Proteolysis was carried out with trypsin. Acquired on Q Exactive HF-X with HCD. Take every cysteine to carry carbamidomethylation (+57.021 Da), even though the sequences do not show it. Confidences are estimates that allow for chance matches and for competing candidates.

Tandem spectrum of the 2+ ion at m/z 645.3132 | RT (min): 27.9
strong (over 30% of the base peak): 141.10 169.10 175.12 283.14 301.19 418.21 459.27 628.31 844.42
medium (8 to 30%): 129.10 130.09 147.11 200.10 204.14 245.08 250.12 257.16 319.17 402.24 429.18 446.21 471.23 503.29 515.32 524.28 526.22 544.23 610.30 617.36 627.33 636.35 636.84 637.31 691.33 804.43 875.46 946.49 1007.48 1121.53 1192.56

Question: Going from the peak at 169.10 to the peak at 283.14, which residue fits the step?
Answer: It works out to 114.04, which fits asparagine (N) (residue mass 114.04).

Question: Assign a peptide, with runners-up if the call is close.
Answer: PANYPEDTTPGK, 0.99

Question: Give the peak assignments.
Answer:
147.11,y1
204.14,y2
301.19,y3
402.24,y4
503.29,y5
844.42,y8
1007.48,y9
1121.53,y10
1192.56,y11
169.10,b2
283.14,b3
446.21,b4
129.10,y1-18
130.09,y1-17
429.18,b4-17
141.10,a2
418.21,a4
245.08,int(ED)
544.23,int(PEDTT)

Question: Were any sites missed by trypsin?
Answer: No site was missed.

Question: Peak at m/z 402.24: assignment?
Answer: At m/z 402.24 the ion is y4, which denotes the last 4 residues (TPGK), charge 1+.

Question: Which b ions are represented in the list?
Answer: b2, b3 and b4.

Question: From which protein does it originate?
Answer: TIGR00282 family metallophosphoesterase (MX635_06760, A0AAW8RAV4, Carnobacterium divergens), residues 88 to 99; number of other genes with the same peptide: 2.